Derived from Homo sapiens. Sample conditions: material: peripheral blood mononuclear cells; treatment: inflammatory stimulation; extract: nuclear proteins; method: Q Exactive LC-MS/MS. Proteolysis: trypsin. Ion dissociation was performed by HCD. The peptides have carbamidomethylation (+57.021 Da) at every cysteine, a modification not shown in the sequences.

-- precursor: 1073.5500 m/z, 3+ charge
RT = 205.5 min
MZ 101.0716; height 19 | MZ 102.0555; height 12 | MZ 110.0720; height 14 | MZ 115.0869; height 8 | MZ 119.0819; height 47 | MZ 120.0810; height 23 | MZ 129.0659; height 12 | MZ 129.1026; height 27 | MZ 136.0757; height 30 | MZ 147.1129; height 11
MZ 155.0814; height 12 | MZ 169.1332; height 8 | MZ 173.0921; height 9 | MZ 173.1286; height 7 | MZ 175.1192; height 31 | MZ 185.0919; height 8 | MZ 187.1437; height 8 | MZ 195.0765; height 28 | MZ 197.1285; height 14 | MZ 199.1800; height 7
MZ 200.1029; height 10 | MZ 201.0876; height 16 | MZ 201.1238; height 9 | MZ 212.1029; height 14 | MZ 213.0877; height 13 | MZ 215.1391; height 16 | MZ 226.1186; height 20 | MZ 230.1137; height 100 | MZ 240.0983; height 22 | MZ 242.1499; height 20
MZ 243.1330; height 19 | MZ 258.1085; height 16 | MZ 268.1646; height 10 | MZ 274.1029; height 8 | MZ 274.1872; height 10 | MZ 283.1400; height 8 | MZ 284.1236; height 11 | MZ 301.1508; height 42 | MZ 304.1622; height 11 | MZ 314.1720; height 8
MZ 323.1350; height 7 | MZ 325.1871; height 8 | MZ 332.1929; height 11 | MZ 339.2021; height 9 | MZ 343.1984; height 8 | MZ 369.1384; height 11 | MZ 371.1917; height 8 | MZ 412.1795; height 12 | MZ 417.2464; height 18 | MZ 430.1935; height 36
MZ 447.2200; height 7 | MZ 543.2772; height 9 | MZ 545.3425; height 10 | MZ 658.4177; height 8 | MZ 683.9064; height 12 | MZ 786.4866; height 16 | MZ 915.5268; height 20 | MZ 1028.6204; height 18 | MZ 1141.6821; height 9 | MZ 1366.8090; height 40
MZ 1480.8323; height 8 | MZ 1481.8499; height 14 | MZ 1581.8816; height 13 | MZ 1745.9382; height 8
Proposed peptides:
  TQAEIEQEMATLQYTNPQLLEQLKIER with an M+1 precursor, weak
  TQAEIEQEMATLQYTN[Deamidated]PQLLEQLKIER, very weak
  TQAEIEQ[Deamidated]EMATLQYTNPQLLEQLKIER, very weak
  TQAEIEQEMATLQ[Deamidated]YTNPQLLEQLKIER, very weak
Measured neutral mass: 3217.628 Da (M+1 peak)
Matched peaks under the best match: 101.0716 is Q immonium, 102.0555 is E immonium, 136.0757 is Y immonium, 155.0814 is internal AT-H2O, 173.0921 is internal AT, 175.1192 is y1+, 187.1437 is internal TL-CO, 197.1285 is internal TL-H2O, 200.1029 is internal QA, 201.0876 is internal AE, 212.1029 is b2-H2O+, 213.0877 is b2-NH3+, 215.1391 is internal TL, 226.1186 is internal PQ, 230.1137 is b2+, 240.0983 is internal EQ-H2O, 242.1499 is internal LQ, 243.1330 is internal EI, 258.1085 is internal EQ, 283.1400 is b3-H2O+, 284.1236 is b3-NH3+, 301.1508 is b3+, 304.1622 is y2+, 314.1720 is internal AEI, 325.1871 is internal TLQ-H2O, 339.2021 is internal PQL, 343.1984 is internal TLQ, 371.1917 is internal IEQ, 412.1795 is b4-H2O+, 417.2464 is y3+, 430.1935 is b4+, 543.2772 is b5+, 545.3425 is y4+, 683.9064 is y11++, 786.4866 is y6+, 915.5268 is y7+, 1028.6204 is y8+, 1366.8090 is y11+, 1581.8816 is y13+